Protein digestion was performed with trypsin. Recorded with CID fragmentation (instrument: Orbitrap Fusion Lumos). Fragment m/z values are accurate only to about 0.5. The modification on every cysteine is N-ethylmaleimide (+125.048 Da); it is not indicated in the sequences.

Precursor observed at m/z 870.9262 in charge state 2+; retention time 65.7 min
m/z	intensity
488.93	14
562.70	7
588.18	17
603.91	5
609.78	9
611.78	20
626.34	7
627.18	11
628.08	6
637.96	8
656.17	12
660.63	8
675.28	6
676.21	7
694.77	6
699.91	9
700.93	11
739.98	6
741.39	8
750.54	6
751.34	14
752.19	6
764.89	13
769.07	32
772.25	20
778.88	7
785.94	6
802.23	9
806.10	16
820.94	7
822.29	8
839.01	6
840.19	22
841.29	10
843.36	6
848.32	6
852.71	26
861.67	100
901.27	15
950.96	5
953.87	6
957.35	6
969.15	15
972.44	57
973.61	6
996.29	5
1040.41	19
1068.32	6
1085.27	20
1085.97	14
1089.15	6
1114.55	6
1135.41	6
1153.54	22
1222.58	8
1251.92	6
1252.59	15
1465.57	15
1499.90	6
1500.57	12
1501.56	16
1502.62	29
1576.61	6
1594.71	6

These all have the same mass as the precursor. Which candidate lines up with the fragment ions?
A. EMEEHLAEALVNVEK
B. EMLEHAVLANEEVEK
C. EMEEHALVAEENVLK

Which one? A, EMEEHLAEALVNVEK.

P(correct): 99%
Matched peaks: 861.67 (p-H2O(2+)), 972.44 (y9), 769.07 (b6), 840.19 (b7), 1153.54 (b10), 1085.27 (y10), 611.78 (y11(2+)), 772.25 (y7), 1040.41 (b9), 588.18 (y5), 1252.59 (b11), 1465.57 (b13), 969.15 (b8), 901.27 (y8), 751.34 (b6-H2O), 488.93 (y4), 656.17 (b5), 841.29 (b7+i), 1222.58 (y11), 822.29 (b7-H2O), 637.96 (b5-H2O), 676.21 (y12(2+)), 1068.32 (y10-NH3), 1135.41 (b10-H2O), 973.61 (y9+i), 752.19 (b6-H2O+i), 1576.61 (b14-H2O)